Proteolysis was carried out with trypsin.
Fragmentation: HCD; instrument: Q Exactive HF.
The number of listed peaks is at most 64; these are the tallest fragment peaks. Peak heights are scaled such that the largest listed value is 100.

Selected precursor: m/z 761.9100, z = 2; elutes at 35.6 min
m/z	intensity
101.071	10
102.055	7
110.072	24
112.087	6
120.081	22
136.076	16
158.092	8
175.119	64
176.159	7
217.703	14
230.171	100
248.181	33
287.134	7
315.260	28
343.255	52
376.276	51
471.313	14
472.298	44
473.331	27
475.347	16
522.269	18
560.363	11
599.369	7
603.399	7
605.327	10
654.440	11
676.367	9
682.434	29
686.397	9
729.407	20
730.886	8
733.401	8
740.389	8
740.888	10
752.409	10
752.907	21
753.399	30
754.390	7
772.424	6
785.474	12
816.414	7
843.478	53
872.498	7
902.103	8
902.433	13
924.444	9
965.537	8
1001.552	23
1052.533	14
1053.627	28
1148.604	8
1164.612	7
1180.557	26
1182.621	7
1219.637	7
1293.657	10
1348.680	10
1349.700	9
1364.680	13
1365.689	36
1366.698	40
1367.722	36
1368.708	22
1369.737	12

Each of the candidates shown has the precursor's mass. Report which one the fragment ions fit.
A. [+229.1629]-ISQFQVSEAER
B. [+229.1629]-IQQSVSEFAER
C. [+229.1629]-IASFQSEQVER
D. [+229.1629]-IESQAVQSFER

Choice B, [+229.1629]-IQQSVSEFAER. The counts of b and y ions that match are 6 for A, 14 for B, 5 for C and 6 for D.

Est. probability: 99%
Ions assigned: y1 175.119, y4 522.269, y8 924.444, y10 1180.557, b1 343.255, b2 471.313, b3 599.369, b4 686.397, b5 785.474, b6 872.498, b7 1001.552, b8 1148.604, b9 1219.637, b10 1348.680, y1-NH3 158.092, y2-NH3 287.134, a1 315.260, parent-H2O++ 752.907, parent-NH3++ 753.399, immonium Q 101.071, immonium E 102.055, immonium R-NH3 112.087, immonium F 120.081, tag ion 230.171